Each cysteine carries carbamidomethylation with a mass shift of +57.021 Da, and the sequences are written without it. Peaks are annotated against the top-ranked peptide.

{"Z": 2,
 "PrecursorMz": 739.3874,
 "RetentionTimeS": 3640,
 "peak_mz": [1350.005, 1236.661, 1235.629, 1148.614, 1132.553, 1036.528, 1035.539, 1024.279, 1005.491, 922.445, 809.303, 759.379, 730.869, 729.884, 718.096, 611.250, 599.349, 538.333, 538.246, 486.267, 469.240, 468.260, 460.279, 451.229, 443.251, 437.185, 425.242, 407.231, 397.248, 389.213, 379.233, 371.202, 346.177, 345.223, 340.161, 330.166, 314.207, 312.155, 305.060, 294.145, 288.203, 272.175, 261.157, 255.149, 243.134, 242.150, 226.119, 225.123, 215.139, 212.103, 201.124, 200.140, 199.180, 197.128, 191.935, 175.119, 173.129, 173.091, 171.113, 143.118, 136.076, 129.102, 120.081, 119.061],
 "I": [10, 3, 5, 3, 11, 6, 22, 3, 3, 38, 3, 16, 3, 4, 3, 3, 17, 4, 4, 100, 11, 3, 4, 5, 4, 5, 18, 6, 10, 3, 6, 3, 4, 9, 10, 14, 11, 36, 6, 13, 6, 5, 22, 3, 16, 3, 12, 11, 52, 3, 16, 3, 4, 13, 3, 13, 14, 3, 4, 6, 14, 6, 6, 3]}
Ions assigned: 261.157 y2 | 389.213 y3 | 486.267 y4 | 599.349 y5 | 759.379 y6 | 922.445 y7 | 1035.539 y8 | 1148.614 y9 | 1235.629 y10 | 243.134 b2 | 330.166 b3 | 443.251 b4 | 129.102 y1-H2O | 371.202 y3-H2O | 468.260 y4-H2O | 469.240 y4-NH3 | 225.123 b2-H2O | 312.155 b3-H2O | 425.242 b4-H2O | 215.139 a2 | 730.869 precursor-NH3++ | 173.129 IS-CO internal | 201.124 IS internal | 226.119 PQ internal | 314.207 ISL internal | 340.161 PQN internal | 437.185 LYC internal | 136.076 immonium Y
Candidate: EISLLYCLPQNK
Posterior probability: 0.99
Runners-up: none
Modified residues: only the fixed ones; Chemical formula: C66H108N16O20S; Source protein: NAD-specific glutamate dehydrogenase (SMACR_01896, A0A8S8ZTD9); Location: 380-391; Observed mass: 1476.760 Da

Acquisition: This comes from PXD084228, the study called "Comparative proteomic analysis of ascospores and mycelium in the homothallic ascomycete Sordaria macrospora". The biological source of the sample is Sordaria macrospora. Conditions of this sample: genotype: wild type; medium: SWG medium. The sample was digested using trypsin. The instrument in this experiment was Q Exactive HF; ions were fragmented by HCD.